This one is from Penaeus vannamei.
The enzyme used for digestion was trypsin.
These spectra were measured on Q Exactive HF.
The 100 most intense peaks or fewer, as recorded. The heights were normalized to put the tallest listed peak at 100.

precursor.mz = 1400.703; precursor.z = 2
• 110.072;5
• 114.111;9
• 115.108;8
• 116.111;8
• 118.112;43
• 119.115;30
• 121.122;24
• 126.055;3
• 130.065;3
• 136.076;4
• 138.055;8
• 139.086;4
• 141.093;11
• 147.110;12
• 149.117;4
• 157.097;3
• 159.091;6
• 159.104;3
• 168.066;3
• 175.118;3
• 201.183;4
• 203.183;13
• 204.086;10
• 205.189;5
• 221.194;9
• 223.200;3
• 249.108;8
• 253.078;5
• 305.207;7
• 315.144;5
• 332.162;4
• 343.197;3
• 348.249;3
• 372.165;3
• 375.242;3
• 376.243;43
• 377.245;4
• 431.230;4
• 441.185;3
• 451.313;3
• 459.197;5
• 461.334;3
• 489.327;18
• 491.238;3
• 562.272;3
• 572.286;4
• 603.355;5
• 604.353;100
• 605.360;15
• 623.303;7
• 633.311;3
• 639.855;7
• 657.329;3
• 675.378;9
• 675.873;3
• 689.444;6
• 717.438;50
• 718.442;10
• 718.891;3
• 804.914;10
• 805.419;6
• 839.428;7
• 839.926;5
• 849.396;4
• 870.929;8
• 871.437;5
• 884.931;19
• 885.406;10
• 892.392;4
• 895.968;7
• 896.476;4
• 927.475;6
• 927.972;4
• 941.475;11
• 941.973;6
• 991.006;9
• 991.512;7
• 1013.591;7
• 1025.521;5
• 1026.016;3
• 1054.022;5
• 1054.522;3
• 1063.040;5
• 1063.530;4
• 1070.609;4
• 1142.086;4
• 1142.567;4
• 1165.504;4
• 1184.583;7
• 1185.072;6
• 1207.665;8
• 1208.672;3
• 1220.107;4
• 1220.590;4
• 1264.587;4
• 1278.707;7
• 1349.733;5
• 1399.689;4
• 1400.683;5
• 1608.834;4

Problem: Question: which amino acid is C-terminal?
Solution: It is glutamate (E).

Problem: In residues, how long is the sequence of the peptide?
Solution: The peptide is 25 residues long.

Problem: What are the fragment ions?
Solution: immonium H (110.072), tag reporter (114.111), tag reporter (115.108), tag reporter (116.111), tag reporter (118.112), tag reporter (119.115), tag reporter (121.122), immonium W (159.091), y2 (249.108), int. WGA (315.144), int. GALT (343.197), a1 (348.249), int. GWGA (372.165), b1 (376.243), b1 M+1 (377.245), a2 (461.334), b2 (489.327), int. PAQGH (491.238), int. PAQGHA (562.272), b3 (604.353), b3 M+1 (605.360), a4 (689.444), b4 (717.438), b4 M+1 (718.442), b12 2+ (718.891), b14 2+ (804.914), b14 2+ M+1 (805.419), b15 2+ (884.931), y18-H2O 2+ (885.406), b16 2+ (941.475), b16 2+ M+1 (941.973), b17 2+ (991.006), b17 2+ M+1 (991.512), b7 (1013.591), b18-H2O 2+ (1025.521), b18-H2O 2+ M+1 (1026.016), b19-H2O 2+ (1054.022), b19-H2O 2+ M+1 (1054.522), b19 2+ (1063.040), b8 (1070.609), b21 2+ (1184.583), b9 (1207.665), b9 M+1 (1208.672), b22 2+ (1220.107), b10 (1278.707), b11 (1349.733), b14 (1608.834)

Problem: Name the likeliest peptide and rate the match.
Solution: [iTRAQ8plex]-AIDIPAQGHAASGDC[Carbamidomethyl]IVSGWGALTE
Confidence: 99%

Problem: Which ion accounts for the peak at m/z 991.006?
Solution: The annotation at m/z 991.006 is b17 2+, which stands for the first 17 residues (AIDIPAQGHAASGDCIV), charge 2+.

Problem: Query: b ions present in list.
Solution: b1, b2, b3, b4, b7, b8, b9, b10, b11, b12, b14, b15, b16, b17, b19, b21 and b22.

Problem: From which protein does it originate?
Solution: Trypsinogen 2 (C7M84_012950, A0A3R7M136), residues 147 to 171; number of other genes with the same peptide: 4.